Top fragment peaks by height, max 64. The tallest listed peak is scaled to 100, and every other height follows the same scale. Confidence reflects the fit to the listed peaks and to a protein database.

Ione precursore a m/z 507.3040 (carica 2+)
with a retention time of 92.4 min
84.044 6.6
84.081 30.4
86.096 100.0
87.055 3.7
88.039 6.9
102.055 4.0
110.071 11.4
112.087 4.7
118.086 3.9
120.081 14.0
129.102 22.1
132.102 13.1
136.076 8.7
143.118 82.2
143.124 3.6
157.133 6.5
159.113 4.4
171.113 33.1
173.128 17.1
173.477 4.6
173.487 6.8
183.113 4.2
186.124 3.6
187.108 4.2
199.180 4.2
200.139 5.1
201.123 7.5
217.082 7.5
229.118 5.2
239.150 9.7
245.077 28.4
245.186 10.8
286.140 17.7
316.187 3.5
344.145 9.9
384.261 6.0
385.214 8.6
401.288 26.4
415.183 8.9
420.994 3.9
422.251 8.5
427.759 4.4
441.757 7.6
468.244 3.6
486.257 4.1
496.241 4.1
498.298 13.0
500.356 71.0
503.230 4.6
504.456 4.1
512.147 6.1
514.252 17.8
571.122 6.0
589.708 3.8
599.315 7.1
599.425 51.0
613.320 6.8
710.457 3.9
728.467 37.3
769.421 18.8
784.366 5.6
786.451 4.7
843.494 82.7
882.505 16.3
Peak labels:
  132.102 y1 +L
  245.186 y2 +L
  401.288 y3 +R
  500.356 y4 +V
  599.425 y5 +V
  728.467 y6 +E
  843.494 y7 +D
  422.251 y7²⁺
  171.113 b2 +GL
  286.140 b3 +D
  415.183 b4 +E
  514.252 b5 +V
  613.320 b6 +V
  769.421 b7 +R
  385.214 b7²⁺
  882.505 b8 +L
  441.757 b8²⁺
  384.261 y3-NH3
  710.457 y6-H2O
  496.241 b5-H2O
  143.118 a2
  486.257 a5
  498.298 precursor-H2O²⁺
  201.123 internal-LD-CO
  217.082 internal-DE-CO
  229.118 internal-LD
  245.077 internal-DE
  344.145 internal-DEV
  84.044 E-H2O immonium
  86.096 L/I immonium
  88.039 D immonium
  102.055 E immonium
  112.087 R-NH3 immonium
Hits:
#1 GLDEVVRLL (99%)
Modified residues: none
Monoisotopic mass: 1012.5917 Da
Mass error: +1.7 ppm
Residues the ladder does not order: G1-L2

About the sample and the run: Biological source: Homo sapiens. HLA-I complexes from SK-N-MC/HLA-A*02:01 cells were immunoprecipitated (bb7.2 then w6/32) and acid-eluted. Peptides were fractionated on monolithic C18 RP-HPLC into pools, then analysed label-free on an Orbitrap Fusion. Conditions of this sample: run type: fraction series; strain: SK-N-MC expressing HLA-A*02:01; material: cells; health: Ewing sarcoma; treatment: interferon gamma; dose: 100 IU/mL; time: 24 h; extract: HLA class I peptides (bb7.2 immunoprecipitation); fraction: 5. The peptides were measured without protease digestion. Fragmentation: HCD; instrument: Orbitrap Fusion.